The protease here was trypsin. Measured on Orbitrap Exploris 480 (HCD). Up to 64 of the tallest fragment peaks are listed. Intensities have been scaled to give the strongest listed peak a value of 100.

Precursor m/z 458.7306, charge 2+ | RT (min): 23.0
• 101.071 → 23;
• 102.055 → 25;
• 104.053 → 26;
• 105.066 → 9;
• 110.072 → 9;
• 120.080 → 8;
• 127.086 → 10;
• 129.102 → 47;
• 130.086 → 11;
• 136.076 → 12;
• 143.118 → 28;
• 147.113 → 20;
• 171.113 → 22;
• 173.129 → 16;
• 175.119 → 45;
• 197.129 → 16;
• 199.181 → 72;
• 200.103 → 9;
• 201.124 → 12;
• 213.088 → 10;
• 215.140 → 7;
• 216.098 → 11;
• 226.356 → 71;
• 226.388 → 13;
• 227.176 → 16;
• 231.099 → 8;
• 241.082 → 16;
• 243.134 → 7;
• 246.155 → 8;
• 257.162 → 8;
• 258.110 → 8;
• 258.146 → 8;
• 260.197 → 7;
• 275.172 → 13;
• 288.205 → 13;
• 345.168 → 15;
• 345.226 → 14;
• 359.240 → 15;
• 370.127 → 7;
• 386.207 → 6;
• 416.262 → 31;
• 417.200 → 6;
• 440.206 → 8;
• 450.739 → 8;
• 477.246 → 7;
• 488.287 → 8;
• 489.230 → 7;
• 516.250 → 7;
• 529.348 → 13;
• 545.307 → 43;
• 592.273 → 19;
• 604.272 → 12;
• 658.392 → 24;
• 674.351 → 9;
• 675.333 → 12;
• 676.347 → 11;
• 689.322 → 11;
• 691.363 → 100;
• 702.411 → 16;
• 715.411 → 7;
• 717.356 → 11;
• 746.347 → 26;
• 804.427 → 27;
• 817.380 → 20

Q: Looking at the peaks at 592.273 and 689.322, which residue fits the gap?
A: That is a gap of 97.049, so it matches proline (P) (residue mass 97.053).

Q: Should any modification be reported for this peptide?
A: Yes, it carries deamidation on N5.

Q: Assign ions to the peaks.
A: 147.113 is y1 +K | 477.246 is y4 +GSW | 592.273 is y5 +N[Deamidated] | 689.322 is y6 +P | 345.168 is y6++ | 746.347 is y7 +G | 817.380 is y8 +A | 171.113 is b2 +VA | 129.102 is y1-H2O | 130.086 is y1-NH3 | 143.118 is a2

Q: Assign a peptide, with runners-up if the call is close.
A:
- VAGPN[Deamidated]GSWK | 0.99

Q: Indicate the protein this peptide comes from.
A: Synaptotagmin-like protein 5 (SYTL5, Q8TDW5), residues 94 to 102.

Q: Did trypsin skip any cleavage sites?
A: None were missed.